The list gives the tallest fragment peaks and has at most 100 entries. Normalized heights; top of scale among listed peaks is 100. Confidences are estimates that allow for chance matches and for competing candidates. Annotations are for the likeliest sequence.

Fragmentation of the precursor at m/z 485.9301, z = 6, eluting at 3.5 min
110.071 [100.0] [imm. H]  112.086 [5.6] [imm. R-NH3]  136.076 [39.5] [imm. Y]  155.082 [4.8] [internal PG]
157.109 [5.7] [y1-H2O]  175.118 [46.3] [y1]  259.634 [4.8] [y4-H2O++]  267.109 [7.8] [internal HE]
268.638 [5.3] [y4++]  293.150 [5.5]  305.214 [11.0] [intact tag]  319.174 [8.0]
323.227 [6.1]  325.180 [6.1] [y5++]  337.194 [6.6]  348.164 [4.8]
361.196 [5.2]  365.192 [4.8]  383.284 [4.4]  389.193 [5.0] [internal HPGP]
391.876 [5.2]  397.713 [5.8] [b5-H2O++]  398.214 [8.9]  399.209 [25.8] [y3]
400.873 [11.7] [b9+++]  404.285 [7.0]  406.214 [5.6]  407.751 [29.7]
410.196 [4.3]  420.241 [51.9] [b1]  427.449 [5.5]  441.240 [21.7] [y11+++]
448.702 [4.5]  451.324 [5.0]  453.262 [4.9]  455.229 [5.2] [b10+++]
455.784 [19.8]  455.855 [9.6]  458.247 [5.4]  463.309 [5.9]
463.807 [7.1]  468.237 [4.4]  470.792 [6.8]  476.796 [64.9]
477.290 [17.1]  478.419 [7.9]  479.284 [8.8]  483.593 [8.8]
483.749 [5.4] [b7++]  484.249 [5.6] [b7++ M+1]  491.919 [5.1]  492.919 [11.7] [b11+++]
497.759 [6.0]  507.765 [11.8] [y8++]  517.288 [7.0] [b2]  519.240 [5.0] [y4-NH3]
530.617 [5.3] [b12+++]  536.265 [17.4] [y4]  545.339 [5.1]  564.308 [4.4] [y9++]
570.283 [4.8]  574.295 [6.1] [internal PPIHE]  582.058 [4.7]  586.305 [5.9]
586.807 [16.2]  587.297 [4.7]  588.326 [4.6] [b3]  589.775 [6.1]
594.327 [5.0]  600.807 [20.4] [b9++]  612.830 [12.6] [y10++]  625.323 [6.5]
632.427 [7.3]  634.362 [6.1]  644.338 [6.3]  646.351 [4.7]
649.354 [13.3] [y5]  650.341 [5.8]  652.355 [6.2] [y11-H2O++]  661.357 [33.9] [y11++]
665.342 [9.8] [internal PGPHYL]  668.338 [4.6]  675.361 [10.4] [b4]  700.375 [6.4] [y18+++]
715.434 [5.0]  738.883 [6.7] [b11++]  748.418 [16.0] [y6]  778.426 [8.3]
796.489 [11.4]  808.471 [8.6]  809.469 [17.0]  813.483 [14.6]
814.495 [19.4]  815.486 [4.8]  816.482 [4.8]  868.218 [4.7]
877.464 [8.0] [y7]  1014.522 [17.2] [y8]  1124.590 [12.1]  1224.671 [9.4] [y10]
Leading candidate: (tmtpro)-DPASHPGPHYLLPPIHEVIHSHR
Assignment confidence: 0.99
Mods: a TMTpro tag on the N-terminus
Calculated mass: 2909.5374 Da
Precursor error: -0.1 ppm
Explained intensity: 55%
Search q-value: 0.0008
From protein: Hyaluronan and proteoglycan link protein 2 (HAPLN2, Q9GZV7)
Position in protein: 27-49
Organism: Homo sapiens
Measured neutral mass: 2909.537 Da
Residues whose order the peaks leave open: P6-G7, P8-H9, S21-H22

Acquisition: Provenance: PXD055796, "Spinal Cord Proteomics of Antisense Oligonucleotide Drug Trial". Source species: Homo sapiens. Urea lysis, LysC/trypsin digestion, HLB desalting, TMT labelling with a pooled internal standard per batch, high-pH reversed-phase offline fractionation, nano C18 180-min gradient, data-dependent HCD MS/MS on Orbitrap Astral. Experimental condition: run type: fraction series; material: spinal cord tissue; extract: high-pH reversed-phase peptide fraction; fraction: 06. The digestion used trypsin. Instrument: Orbitrap Astral; fragmentation: HCD.